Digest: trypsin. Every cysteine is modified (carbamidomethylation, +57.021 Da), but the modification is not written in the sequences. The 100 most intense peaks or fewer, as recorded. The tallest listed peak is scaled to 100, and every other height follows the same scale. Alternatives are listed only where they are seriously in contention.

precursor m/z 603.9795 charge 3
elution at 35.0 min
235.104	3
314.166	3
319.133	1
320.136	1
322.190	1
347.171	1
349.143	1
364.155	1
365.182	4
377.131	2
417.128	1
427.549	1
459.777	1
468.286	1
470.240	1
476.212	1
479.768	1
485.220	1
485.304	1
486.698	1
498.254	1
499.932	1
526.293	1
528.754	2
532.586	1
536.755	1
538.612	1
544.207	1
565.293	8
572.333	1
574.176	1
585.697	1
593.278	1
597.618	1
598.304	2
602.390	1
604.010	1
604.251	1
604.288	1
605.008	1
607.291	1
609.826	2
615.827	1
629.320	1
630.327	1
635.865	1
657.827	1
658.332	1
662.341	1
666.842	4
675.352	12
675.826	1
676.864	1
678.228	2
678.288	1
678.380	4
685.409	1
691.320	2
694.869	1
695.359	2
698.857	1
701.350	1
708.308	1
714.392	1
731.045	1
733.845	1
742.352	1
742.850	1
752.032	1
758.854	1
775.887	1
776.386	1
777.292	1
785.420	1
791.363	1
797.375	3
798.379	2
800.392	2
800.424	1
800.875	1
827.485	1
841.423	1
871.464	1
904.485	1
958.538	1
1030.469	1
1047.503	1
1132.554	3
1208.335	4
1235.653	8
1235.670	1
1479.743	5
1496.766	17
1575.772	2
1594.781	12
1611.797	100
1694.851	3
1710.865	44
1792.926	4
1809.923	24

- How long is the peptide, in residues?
  The peptide is 16 residues long.

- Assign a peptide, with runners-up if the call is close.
  VVDFNGEDKKISLSMK (confident, 99%)

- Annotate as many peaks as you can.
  [(365.18, "y3 +SMK"), (565.29, "y5 +SL"), (678.38, "y6 +I"), (1235.65, "y11"), (675.35, "y12++ +N"), (1496.77, "y13 +F"), (1611.80, "y14 +D"), (1710.87, "y15 +V"), (314.17, "b3 +VVD"), (1132.55, "b10"), (666.84, "b12++ +IS"), (347.17, "y3-H2O"), (609.83, "y11-NH3++"), (1479.74, "y13-NH3"), (1594.78, "y14-NH3"), (657.83, "b12-H2O++"), (598.30, "prec-NH3+++"), (1809.92, "prec"), (476.21, "VDFN internal"), (485.30, "DKKI internal"), (658.33, "b12-H2O++ isotope")]

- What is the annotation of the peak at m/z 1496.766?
  The identity of the m/z 1496.766 peak is y13: the last 13 residues (FNGEDKKISLSMK), charge 1+.

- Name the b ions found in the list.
  b3, b10 and b12.

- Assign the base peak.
  The ion y14 accounts for m/z 1611.797: the last 14 residues (DFNGEDKKISLSMK), charge 1+.